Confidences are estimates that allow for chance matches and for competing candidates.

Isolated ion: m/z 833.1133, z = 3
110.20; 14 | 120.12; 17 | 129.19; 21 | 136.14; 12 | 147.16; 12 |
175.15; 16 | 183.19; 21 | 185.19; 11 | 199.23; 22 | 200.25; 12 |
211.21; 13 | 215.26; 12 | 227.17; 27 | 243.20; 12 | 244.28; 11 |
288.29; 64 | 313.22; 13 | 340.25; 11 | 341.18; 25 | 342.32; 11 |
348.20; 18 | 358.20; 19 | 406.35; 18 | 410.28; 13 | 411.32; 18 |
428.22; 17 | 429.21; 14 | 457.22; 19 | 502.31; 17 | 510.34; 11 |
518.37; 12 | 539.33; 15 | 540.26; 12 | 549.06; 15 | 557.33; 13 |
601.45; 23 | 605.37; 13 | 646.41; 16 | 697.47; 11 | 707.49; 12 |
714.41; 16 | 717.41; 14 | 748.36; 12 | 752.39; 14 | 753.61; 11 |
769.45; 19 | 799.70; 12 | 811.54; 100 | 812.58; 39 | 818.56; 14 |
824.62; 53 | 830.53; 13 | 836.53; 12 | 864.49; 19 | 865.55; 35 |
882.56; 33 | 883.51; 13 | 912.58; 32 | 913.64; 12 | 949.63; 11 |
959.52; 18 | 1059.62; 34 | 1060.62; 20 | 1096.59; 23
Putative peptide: QGNKVELLPENSEFTPIVVDLR (99%)
Formula: C111H181N29O36
Monoisotopic mass: 2496.3224 Da
Mass error: -1.7 ppm
Order not fixed by the main ion series: Q1-K4, V5-L7, P9-E13, V19-D20
Peak identities: 120.12 immonium F; 175.15 y1; 288.29 y2; 406.35 y7++; 410.28 b4-H2O; 428.22 b4; 502.31 y4; 510.34 b5-NH3; 601.45 y5; 646.41 b12-H2O++; 697.47 y6-NH3; 714.41 y6; 752.39 b7-NH3; 769.45 b7; 811.54 y7; 812.58 y7 13C; 864.49 b8-H2O; 882.56 b8; 883.51 b8 13C; 912.58 y8; 913.64 y8 13C; 1059.62 y9; 1060.62 y9 13C; 1096.59 b20-H2O++

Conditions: The sample: organism: Salmonella enterica serovar Typhimurium; material: cells; medium: M9CA medium with glucose. Digestion enzyme: trypsin. Tandem mass spectra were obtained on Orbitrap Fusion Lumos. MS2 resolution: low (0.5 m/z tolerance).